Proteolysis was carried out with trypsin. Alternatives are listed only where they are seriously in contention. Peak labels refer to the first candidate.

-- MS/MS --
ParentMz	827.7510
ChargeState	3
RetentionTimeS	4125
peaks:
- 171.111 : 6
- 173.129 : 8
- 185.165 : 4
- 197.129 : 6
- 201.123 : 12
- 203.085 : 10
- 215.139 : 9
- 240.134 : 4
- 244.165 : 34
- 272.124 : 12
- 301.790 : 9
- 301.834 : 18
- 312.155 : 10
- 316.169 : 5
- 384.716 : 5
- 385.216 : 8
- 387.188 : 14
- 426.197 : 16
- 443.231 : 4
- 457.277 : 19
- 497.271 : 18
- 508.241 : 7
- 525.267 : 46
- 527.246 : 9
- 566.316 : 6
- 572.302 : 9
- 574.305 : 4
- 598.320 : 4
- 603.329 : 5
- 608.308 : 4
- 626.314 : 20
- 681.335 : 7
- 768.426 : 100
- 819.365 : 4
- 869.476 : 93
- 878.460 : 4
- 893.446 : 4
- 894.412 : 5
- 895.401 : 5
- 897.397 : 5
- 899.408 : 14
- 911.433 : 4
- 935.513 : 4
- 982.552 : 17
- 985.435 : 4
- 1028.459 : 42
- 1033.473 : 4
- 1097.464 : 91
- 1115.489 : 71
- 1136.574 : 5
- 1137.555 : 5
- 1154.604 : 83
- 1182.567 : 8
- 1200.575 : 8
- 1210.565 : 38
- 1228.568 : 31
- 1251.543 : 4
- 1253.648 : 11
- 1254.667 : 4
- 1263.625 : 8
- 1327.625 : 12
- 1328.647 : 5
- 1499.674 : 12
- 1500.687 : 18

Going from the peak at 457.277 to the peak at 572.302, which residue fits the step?
The gap is 115.025, which matches aspartate (D), residue mass 115.027.

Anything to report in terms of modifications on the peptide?
Yes, the peptide has oxidation on M7.

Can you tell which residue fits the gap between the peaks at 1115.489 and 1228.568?
Peak-to-peak difference 113.079; matches leucine or isoleucine (L/I), residue mass 113.084.

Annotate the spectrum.
ion	m/z
int SL-28	173.129
int PV	197.129
int SL	201.123
b2	203.085
int IT	215.139
y2	244.165
int VGD	272.124
int PVD	312.155
b3	316.169
y7^2+	384.716
int GDIT	387.188
int PVDN	426.197
y4	457.277
int PVDNV	525.267
b5	566.316
y5	572.302
b6	681.335
y7	768.426
y8	869.476
b8	899.408
y9	982.552
b9	1028.459
b10-18	1097.464
b10	1115.489
y11-18	1136.574
y11	1154.604
a11	1200.575
b11-18	1210.565
b11	1228.568
b12	1327.625
b14	1499.674
b14 isotope	1500.687

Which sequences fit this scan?
MALIHDM[Oxidation]AESLVGDITPVDNVPK
Reliability: near certain, 99%

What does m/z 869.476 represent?
m/z 869.476 corresponds to y8, i.e. the last 8 residues (TPVDNVPK), charge 1+.

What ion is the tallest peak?
It is y7 at m/z 768.426: the last 7 residues (PVDNVPK), charge 1+.

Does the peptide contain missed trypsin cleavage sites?
It has none.